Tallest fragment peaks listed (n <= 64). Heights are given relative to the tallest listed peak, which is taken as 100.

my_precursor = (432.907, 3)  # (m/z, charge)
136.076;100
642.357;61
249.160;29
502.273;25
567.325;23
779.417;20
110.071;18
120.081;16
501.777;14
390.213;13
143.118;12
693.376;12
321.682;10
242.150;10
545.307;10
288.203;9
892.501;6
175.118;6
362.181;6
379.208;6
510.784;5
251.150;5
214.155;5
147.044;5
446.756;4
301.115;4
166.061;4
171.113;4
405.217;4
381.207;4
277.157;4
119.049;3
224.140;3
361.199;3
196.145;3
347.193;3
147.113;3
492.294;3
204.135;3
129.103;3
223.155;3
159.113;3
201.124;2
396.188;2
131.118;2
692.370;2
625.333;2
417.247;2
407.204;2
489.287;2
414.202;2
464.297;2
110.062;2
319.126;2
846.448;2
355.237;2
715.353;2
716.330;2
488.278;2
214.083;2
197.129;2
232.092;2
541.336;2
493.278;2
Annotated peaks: y1 at 175.118 | y2 at 288.203 | y4 at 545.307 | y5 at 642.357 | y5++ at 321.682 | y7 at 892.501 | y7++ at 446.756 | y8+++ at 347.193 | b4 at 405.217 | y5-NH3 at 625.333 | a2 at 159.113 | immonium H at 110.071 | immonium F at 120.081
Call: SVAFHLPEQLR
Reliability: 0.35
Next best: SVAFLHEPQLR - 0.25; SVAFHLEPQLR - 0.15; anything else - 0.25
The order of two neighbouring residues is in doubt.
Precursor neutral mass: 1295.699 Da

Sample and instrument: The origin of the sample is Mus musculus. Experimental condition: material: primary myoblasts; genotype: floxed control (Tnf flox); time: 2 days differentiation; extract: cytoplasmic protein fraction. Protease used: trypsin. Recorded with HCD fragmentation (instrument: Orbitrap Exploris 480).